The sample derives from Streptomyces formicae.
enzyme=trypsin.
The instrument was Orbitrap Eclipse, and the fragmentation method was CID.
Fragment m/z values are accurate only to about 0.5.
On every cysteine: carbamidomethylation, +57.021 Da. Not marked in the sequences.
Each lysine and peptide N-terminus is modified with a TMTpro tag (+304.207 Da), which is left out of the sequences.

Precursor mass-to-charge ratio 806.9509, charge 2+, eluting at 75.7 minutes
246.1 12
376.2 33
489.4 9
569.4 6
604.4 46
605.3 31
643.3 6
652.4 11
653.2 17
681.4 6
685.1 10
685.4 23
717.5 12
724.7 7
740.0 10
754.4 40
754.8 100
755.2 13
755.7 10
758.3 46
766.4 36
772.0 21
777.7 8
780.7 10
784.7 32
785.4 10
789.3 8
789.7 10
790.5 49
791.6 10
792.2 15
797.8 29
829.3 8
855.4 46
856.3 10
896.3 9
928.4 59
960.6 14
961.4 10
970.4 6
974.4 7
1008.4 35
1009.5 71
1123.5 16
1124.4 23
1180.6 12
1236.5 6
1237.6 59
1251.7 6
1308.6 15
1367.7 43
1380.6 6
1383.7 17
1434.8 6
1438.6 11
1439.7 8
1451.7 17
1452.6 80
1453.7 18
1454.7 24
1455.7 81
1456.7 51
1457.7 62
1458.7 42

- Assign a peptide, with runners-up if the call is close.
  AGPLDAVPGLGDAR
Confidence: firm, 99%
Competing matches: none close

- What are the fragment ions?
  246.1: y2 | 685.4: y7 | 855.4: y9 | 970.4: y10 | 1180.6: y12 | 1237.6: y13 | 376.2: b1 | 643.3: b4 | 758.3: b5 | 829.3: b6 | 928.4: b7 | 1367.7: b12 | 1438.6: b13 | 797.8: parent-H2O²⁺ | 856.3: y9 M+1 | 1439.7: b13 M+1